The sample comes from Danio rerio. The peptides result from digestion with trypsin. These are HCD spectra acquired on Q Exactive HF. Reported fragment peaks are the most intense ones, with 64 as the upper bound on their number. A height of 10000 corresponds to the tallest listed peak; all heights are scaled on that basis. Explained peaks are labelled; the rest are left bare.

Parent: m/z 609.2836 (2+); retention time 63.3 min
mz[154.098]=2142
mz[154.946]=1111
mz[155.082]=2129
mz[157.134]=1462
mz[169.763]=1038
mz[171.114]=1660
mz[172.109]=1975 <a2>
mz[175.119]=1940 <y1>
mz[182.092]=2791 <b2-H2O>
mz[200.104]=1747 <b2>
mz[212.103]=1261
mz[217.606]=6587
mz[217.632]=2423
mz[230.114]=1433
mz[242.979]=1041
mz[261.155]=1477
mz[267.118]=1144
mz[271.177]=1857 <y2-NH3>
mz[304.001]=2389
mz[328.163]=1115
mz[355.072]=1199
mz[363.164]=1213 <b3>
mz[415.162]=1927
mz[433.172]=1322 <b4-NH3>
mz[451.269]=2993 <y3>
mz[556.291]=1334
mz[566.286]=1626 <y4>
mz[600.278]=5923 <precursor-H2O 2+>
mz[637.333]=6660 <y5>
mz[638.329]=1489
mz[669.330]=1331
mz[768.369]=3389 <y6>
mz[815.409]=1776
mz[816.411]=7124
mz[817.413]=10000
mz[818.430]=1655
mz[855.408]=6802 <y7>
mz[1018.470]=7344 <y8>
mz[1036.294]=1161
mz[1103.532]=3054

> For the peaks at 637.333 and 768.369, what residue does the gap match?
With a residue mass of 131.040, methionine (M) matches the gap of 131.036.

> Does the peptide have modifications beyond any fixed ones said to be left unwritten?
Nope.

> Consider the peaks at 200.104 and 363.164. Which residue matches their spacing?
The spacing of 163.060 matches tyrosine (Y), whose residue mass is 163.063.

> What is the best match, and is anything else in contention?
QAYSMADYLR
Match confidence: 0.99

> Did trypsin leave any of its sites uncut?
The peptide contains none.

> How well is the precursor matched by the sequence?
By calculation the m/z is 609.2846, which means an error of -1.7 ppm.

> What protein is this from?
Profilin (pfn2a, Q7ZVJ0), residues 126 to 135.